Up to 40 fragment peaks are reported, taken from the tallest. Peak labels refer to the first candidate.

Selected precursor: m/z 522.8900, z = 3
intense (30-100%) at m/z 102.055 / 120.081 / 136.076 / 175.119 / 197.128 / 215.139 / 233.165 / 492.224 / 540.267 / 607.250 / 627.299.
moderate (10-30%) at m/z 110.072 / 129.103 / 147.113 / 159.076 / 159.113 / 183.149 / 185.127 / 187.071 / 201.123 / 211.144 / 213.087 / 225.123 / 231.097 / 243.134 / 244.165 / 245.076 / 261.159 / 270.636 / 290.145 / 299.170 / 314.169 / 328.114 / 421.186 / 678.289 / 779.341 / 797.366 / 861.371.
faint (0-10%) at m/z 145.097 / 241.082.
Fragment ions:
175.119: y1
290.145: y2
421.186: y3
492.224: y4
607.250: y5
678.289: y6
779.341: y7
243.134: b2
225.123: b2-H2O
102.055: a1
215.139: a2
First choice: ELEDATETADAMN[Deamidated]R
How sure: near certain, 99%
Close rivals: n/a
Modified residues: deamidation on N13
Elemental formula: C61H99N17O29S
Precursor error: -2.1 ppm
Explained intensity: 33%
Bond coverage: 8 of 13
Protein match: Myosin-9 (MYH9, P35579)
Position in protein: 1899-1912
Species: Homo sapiens
Precursor neutral mass: 1565.648 Da

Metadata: The sample was taken from Homo sapiens. Conditions of this sample: material: formalin-fixed paraffin-embedded tumor tissue; clinical group: diffuse large B-cell lymphoma; mixed: patient tumor and super-SILAC cell line standard; extract: tryptic peptides, strong anion exchange fractionation. Peptides were generated by digestion with trypsin. Note that fragmentation was by HCD.